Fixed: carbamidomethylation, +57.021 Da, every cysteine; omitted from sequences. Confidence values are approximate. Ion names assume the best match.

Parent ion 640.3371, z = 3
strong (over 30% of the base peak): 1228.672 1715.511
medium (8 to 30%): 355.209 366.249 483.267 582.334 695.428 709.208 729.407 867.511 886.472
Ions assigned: 355.209 y3+ +HAK, 483.267 y4+ +Q, 582.334 y5+ +V, 695.428 y6+ +I, 867.511 y8+ +TA, 1228.672 y11+ +PTY, 729.407 y13++ +TK
What it could be:
  MQAMTKPTYTAIVQHAK - fairly confident, 90%
Modifications: none
Formula: C84H139N23O24S2
Theoretical neutral mass: 1917.9805 Da
Error: +4.7 ppm
Bond coverage: 7 of 16
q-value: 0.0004
Neutral mass: 1917.989 Da
Order taken from the database: M1-M4, T5-K6, P7-Y9, T10-A11, H15-K17

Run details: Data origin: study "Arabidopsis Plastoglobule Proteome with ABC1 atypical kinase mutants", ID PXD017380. Species of origin: Arabidopsis thaliana. The sample: strain: Col-0; time: 2.5 weeks growth; medium: soil, 16 hour photoperiod. Proteolysis was carried out with trypsin. MS instrument: Q Exactive.